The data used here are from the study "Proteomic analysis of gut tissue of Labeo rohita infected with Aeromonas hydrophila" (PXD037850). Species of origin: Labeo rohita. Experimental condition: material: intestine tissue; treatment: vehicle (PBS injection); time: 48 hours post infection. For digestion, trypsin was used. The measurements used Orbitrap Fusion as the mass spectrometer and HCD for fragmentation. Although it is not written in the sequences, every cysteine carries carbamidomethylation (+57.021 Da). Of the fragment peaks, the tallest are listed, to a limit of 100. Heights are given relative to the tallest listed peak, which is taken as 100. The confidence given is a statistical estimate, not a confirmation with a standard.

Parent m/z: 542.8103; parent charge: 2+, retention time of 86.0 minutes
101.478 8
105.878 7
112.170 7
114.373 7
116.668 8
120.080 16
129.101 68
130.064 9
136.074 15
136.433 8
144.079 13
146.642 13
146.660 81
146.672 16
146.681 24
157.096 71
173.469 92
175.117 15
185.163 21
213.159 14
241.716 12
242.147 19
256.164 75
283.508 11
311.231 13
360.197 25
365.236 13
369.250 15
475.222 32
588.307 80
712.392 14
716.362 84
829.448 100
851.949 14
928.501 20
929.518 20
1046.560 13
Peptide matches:
  [Carbamyl]-LVLQIDNAR [90%]
Formula: C46H81N15O15 | Monoisotopic mass: 1083.6037 Da | Precursor error: +2.2 ppm | Share of listed intensity explained: 58% | Bond coverage: 7 of 8 | Stretches of unproven order: N7-A8
Fragment ions: y(1) (175.117); y(3) (360.197); y(4) (475.222); y(5) (588.307); y(6) (716.362); y(7) (829.448); b(1) (157.096); b(2) (256.164); b(3) (369.250); a(1) (129.101); int(VL-CO) (185.163); int(VL) (213.159); int(LQ) (242.147)